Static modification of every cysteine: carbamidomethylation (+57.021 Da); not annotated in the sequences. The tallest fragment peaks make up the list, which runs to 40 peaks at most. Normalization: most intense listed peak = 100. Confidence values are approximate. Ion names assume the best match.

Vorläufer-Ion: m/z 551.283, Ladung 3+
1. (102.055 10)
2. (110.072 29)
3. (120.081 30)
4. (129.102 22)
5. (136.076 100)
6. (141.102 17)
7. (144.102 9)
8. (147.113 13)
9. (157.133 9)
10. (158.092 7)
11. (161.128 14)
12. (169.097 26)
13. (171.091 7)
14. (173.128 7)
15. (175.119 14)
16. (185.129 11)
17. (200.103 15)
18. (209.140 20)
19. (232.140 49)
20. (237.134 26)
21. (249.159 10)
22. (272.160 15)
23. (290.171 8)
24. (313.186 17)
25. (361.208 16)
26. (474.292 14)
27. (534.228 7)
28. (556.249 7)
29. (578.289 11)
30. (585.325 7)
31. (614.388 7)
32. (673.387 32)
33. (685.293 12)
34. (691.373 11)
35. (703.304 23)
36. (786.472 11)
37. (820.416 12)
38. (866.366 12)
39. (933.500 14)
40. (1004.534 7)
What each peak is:
147.113 y1 +K
290.171 y2 +E[+14.0157]
361.208 y3 +A
474.292 y4 +L
673.387 y6 +AQ
786.472 y7 +L
237.134 b2 +HV
703.304 b6
866.366 b7 +Y
129.102 y1-H2O
272.160 y2-H2O
585.325 y5-NH3
556.249 b5-H2O
685.293 b6-H2O
209.140 a2
157.133 int(LA-CO)
185.129 int(LA)
200.103 int(AQ)
313.186 int(LAQ)
102.055 imm(E)
110.072 imm(H)
136.076 imm(Y)
Sequences that fit:
#1 HVSYSEYLAQLAE[+14.0157]K (prob. 0.90)
Modified residues: methylation on E13 | Formula: C75H114N18O24 | Calculated monoisotopic mass: 1650.8253 Da | Explained intensity: 63% | Bond coverage: 8 of 13 | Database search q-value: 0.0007 | Protein: Hyaluronan/mRNA-binding protein domain-containing protein (NCU00225, Q7RZY6) | Residues: 176-189 | Neutral mass: 1650.827 Da

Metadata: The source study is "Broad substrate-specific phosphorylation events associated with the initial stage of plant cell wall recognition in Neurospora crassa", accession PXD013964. The sample was sourced from Neurospora crassa. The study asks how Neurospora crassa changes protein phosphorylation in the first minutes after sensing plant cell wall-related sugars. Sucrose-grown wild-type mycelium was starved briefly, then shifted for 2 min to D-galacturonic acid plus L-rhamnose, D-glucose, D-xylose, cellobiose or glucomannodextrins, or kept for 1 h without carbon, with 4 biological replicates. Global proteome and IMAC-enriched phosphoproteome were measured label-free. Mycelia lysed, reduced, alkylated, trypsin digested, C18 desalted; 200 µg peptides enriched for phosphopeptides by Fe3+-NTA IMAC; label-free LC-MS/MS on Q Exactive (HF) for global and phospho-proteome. Experimental condition: strain: FGSC 2489; genotype: wild type; medium: Vogel's salts, pre-grown on 2% sucrose; treatment: glucomannodextrins; dose: 2 mM; time: 2 minute. Proteins were proteolysed with trypsin.